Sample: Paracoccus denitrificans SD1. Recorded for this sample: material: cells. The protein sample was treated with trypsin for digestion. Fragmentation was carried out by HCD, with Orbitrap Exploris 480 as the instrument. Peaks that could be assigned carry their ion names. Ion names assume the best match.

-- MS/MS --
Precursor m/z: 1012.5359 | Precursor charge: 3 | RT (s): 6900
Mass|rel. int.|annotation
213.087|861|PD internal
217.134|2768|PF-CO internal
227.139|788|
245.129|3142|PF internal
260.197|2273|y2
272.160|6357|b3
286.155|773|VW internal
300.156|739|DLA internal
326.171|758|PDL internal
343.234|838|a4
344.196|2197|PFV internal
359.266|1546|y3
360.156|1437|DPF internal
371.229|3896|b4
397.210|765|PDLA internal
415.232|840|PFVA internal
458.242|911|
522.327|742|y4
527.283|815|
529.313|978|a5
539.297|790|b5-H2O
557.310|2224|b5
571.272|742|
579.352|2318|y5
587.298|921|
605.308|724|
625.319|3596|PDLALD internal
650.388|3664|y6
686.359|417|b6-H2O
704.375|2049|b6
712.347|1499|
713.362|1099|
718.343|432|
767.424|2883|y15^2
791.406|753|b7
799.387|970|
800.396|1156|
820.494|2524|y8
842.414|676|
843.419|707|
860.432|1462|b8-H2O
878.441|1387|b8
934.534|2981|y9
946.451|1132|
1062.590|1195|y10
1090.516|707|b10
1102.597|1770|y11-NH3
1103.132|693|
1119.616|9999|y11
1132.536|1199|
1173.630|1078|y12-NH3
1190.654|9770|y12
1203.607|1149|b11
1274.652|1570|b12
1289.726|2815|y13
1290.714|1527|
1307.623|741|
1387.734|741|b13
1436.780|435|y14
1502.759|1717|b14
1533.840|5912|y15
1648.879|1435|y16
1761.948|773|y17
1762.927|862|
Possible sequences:
  TAVVWFSSPDLALDPFVAGQNGIAGYVLK: 0.99
Modifications: none | Molecular formula: C143H215N33O40 | Calculated mass: 3034.5804 Da | Source protein: Periplasmic binding protein (Pden_2980, A1B6B9) | Residues: 207-235 | Protein's organism: Paracoccus denitrificans